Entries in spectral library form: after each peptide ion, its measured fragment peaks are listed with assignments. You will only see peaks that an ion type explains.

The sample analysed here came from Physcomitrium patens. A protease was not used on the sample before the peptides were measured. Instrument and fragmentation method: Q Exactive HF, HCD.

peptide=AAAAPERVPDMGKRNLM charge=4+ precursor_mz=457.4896
150.058 3 y(1)
169.097 5 internal AP
214.119 10 b(3)
359.705 3 y(6)++
425.226 34 y(7)++
514.935 80 y(13)+++
538.614 24 y(14)+++
562.293 16 y(15)+++
585.972 6 y(16)+++
586.306 7 y(16)+++ isotope
658.852 3 y(11)++
694.352 19 internal PERVPD
718.403 11 y(6)
723.371 8 y(12)++
763.387 7 y(13)-NH3++
771.897 100 y(13)++
807.416 16 y(14)++
849.442 10 y(7)
1061.520 4 y(9)
Certainty: 99%

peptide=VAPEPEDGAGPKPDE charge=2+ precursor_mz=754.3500
143.118 5 a(2)
171.113 6 b(2)
199.108 18 internal PE-CO
227.103 46 internal PE
298.140 3 internal APE
342.130 3 y(3)-H2O
360.141 11 y(3)
397.209 3 b(4)
556.250 57 y(11)++
568.226 5 internal PEPED
585.289 3 y(5)
642.311 6 y(6)
660.293 6 y(13)-H2O++
669.297 100 y(13)++
704.816 14 y(14)++
752.358 6 y(8)-H2O
770.369 10 y(8)
885.395 6 y(9)
1014.441 3 y(10)
1093.479 3 y(11)-H2O
1111.491 96 y(11)
1240.532 6 y(12)
1337.585 18 y(13)
Certainty: 99%

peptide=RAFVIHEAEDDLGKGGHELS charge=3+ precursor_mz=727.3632
362.717 57 b(6)++
427.238 100 b(7)++
462.757 71 b(8)++
474.283 13 b(4)
527.278 48 b(9)++
559.372 11 a(5)
584.792 36 b(10)++
587.367 68 b(5)
599.279 14 y(6)
642.305 84 b(11)++
698.847 27 b(12)++
721.359 39 precursor-H2O+++
724.427 29 b(6)
784.396 39 y(8)
897.479 24 y(9)
916.953 13 b(17)++
917.457 22 b(17)++ isotope
1012.504 16 y(10)
1127.531 22 y(11)
1256.573 25 y(12)
1327.610 35 y(13)
1456.652 13 y(14)
Certainty: 99%

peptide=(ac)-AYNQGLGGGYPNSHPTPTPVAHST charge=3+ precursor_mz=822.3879
243.109 19 internal NQ
277.119 17 b(2)
278.114 32 internal YN
300.131 9 internal NQG
344.157 26 y(3)
391.162 14 b(3)
406.172 15 internal YNQ
415.194 12 y(4)
463.195 9 internal YNQG
519.220 23 b(4)
559.216 19 b(5)-NH3
576.242 83 b(5)
611.316 16 y(6)
721.856 52 y(14)++
803.386 14 y(15)++
809.417 12 y(8)
831.897 13 y(16)++
832.404 19 y(16)++ isotope
860.409 27 y(17)++
860.910 33 y(17)++ isotope
879.914 18 y(18)-H2O++
888.920 100 y(18)++
945.462 22 y(19)++
964.967 10 y(20)-H2O++
973.972 51 y(20)++
1007.517 41 y(10)
1029.492 14 y(21)-NH3++
1442.702 23 y(14)
Certainty: 99%